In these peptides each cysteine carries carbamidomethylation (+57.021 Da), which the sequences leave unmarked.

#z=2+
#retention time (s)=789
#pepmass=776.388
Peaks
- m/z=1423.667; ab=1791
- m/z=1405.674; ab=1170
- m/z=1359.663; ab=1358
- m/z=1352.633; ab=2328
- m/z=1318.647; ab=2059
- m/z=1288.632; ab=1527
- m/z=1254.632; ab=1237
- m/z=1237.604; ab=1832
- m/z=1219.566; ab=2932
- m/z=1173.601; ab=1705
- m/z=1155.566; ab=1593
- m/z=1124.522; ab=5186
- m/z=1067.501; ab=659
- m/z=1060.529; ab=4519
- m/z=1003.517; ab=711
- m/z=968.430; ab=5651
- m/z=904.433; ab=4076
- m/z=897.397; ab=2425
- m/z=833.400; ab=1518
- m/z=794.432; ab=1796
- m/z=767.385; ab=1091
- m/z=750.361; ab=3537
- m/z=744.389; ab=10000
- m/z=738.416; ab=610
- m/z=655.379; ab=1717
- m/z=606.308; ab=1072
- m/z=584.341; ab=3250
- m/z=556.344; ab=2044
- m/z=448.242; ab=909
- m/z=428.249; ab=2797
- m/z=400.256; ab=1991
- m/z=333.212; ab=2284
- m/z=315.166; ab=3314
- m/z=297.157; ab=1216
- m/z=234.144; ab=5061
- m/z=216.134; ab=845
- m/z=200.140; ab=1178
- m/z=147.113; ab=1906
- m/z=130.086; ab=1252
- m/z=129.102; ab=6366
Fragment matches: 147.113 y1, 234.144 y2, 333.212 y3, 448.242 y4, 606.308 y6, 750.361 y8, 897.397 y9, 968.430 y10, 1067.501 y11, 1124.522 y12, 1237.604 y13, 1352.633 y14, 1423.667 y15, 200.140 b2, 315.166 b3, 428.249 b4, 584.341 b6, 655.379 b7, 1219.566 b13, 1405.674 b15, 129.102 y1-H2O, 130.086 y1-NH3, 216.134 y2-H2O, 833.400 y9-CH4SO, 904.433 y10-CH4SO, 1060.529 y12-CH4SO, 1173.601 y13-CH4SO, 1288.632 y14-CH4SO, 1359.663 y15-CH4SO, 297.157 b3-H2O, 738.416 b8-CH4SO, 1155.566 b13-CH4SO, 1254.632 b14-CH4SO, 400.256 a4, 556.344 a6, 744.389 p-CH4SO(2+), 767.385 p-H2O(2+)
Suggested sequence: KADIGVAM[Oxidation]GSGTDVSK, very strong, 99%
Modifications: oxidation on M8
Chemical formula: C63H110N18O25S
Intensity explained: 95%
Source protein: Calcium-transporting ATPase (SMACR_04583, A0A8S8ZYZ3)
Order taken from the database: G9-S10, G11-T12

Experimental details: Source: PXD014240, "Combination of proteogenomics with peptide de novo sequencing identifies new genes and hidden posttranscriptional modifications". The sample under study is from Sordaria macrospora. The sample: strain: R19027 (wild type); genotype: wild type; genome: PRJNA391581; material: mycelium; time: 7 days; medium: BMM liquid medium; method: trypsin digestion, pH 8. The protease here was trypsin.